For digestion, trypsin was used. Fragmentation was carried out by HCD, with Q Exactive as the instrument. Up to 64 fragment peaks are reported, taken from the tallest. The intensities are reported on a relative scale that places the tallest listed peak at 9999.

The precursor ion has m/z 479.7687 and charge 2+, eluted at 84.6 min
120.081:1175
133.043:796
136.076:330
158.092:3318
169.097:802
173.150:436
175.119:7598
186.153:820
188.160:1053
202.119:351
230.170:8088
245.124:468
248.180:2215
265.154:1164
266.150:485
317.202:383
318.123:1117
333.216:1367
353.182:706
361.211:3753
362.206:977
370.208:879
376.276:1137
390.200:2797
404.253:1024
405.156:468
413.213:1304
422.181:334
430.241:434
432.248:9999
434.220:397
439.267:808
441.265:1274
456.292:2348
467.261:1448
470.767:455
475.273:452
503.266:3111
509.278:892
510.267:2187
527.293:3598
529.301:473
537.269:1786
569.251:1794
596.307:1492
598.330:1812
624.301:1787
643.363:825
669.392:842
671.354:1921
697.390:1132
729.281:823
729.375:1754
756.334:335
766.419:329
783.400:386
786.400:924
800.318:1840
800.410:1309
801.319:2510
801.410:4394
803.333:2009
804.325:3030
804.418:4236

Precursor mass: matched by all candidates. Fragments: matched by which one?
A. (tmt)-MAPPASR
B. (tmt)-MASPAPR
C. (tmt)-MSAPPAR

(tmt)-MAPPASR, option A.

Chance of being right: 0.98
Fragment ions: 175.119 (y1) | 430.241 (y4) | 527.293 (y5) | 598.330 (y6) | 361.211 (b1) | 432.248 (b2) | 529.301 (b3) | 697.390 (b5) | 158.092 (y1-NH3) | 245.124 (y2-NH3) | 413.213 (y4-NH3) | 509.278 (y5-H2O) | 510.267 (y5-NH3) | 766.419 (b6-H2O) | 333.216 (a1) | 404.253 (a2) | 669.392 (a5) | 470.767 (p-H2O++) | 266.150 (internal APP) | 353.182 (internal PPAS) | 230.170 (cleaved tag)